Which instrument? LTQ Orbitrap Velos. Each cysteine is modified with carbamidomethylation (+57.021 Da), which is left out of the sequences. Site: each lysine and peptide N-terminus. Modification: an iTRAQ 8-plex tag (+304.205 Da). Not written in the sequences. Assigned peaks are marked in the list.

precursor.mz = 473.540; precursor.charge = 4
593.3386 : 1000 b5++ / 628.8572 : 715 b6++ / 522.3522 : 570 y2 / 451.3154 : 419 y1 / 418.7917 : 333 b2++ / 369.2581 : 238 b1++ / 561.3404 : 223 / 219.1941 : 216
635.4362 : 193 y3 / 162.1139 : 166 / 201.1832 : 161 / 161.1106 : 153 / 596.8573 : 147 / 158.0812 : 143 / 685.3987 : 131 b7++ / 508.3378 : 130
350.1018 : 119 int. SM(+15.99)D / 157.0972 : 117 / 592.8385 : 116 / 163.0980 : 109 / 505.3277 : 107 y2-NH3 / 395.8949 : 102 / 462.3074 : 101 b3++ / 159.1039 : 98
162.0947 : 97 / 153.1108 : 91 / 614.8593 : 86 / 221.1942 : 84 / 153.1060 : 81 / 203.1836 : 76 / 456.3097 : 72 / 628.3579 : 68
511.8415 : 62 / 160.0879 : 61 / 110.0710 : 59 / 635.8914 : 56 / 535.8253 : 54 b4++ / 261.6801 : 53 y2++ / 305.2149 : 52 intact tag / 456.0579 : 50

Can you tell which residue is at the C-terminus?
K, lysine.

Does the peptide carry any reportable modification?
Yes, modified as follows: oxidation on M4.

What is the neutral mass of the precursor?
It comes to 1890.131 Da, via (m/z − 1.00728) × 4.

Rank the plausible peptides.
KVSM(+15.99)DALAK (99%)

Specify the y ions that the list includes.
y1, y2 and y3.

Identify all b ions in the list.
b1, b2, b3, b4, b5, b6 and b7.

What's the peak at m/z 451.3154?
The signal at m/z 451.3154 is annotated y1: the last residue (K), charge 1+.